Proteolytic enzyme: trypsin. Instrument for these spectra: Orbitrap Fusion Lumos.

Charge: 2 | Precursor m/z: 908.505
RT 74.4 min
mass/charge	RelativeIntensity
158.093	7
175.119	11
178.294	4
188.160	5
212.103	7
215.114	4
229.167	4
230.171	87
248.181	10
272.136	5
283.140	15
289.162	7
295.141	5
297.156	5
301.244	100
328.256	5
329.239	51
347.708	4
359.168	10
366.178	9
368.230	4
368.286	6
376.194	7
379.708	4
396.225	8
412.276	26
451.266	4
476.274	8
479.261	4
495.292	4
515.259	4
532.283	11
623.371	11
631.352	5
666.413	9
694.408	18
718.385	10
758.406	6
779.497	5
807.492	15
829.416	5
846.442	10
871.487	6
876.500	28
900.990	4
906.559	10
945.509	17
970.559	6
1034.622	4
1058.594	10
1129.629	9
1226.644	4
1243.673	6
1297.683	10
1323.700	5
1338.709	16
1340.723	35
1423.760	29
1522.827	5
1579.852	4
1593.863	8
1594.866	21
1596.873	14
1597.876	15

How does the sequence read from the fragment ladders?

A neutral mass of 1814.995 Da follows from the precursor at m/z 908.505 with charge 2+.

Starting from water plus a proton (19.018), the y series reads from the C-terminus:
y1 175.119: +156.101 = R
y ion 289.162: +114.043 = perhaps N, or G + G
y ion 376.194: +87.032 = S
y ion 532.283: +156.089 = a gap that may be R, or G + V (this step gives no order)
y ion 631.352: +99.069 = V
y ion 718.385: +87.033 = S
y ion 846.442: +128.057 = Q
y ion 945.509: +99.067 = V
y ion 1058.594: +113.085 = L/I
y ion 1129.629: +71.035 = A
y ion 1243.673: +114.044 = N
y ion 1340.723: +97.050 = P
Going from the last y ion to the whole peptide (MH+): 475.28 = a gap that may be M(+15.99) + V, after taking off the terminal +229.16 (this step gives no order)

b-ion ladder, read starting at the N-terminus, from a single proton (1.007):
b1 329.239: +328.232 = V with the terminal +229.16
b2 476.274: +147.035 = M(+15.99)
b ion 758.406: +282.132 = residues not identified by this step
b ion 871.487: +113.081 = L/I
b ion 970.559: +99.072 = V

What the steps support is (+229.16)-VM(+15.99)PNALVQSV[gap 156.089]S[gap 114.043]R; they leave the rest open. Mass does not tell L from I, so L stands for either.

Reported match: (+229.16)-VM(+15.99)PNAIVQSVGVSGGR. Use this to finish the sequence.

Gap 156.089 -> GV (156.090)
Gap 114.043 -> GG (114.043)
Whole peptide: calculated 1814.988 Da, measured 1814.995.

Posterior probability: 0.99
Annotated peaks: 158.093 = y1-NH3+; 175.119 = y1+; 212.103 = int(PN); 215.114 = y2-NH3+; 230.171 = tag ion; 272.136 = y3-NH3+; 283.140 = int(PNA); 289.162 = y3+; 301.244 = a1+; 329.239 = b1+; 359.168 = y4-NH3+; 376.194 = y4+; 396.225 = int(PNAI); 412.276 = b2-CH4SO+; 476.274 = b2+; 495.292 = int(PNAIV); 515.259 = y6-NH3+; 532.283 = y6+; 623.371 = b4-CH4SO+; 631.352 = y7+; 694.408 = b5-CH4SO+; 718.385 = y8+; 758.406 = b5+; 807.492 = b6-CH4SO+; 829.416 = y9-NH3+; 846.442 = y9+; 871.487 = b6+; 876.500 = precursor-CH4SO++; 906.559 = b7-CH4SO+; 945.509 = y10+; 970.559 = b7+; 1034.622 = b8-CH4SO+; 1058.594 = y11+; 1129.629 = y12+; 1226.644 = y13-NH3+; 1243.673 = y13+; 1323.700 = y14-NH3+; 1340.723 = y14+; 1423.760 = y15-CH4SO+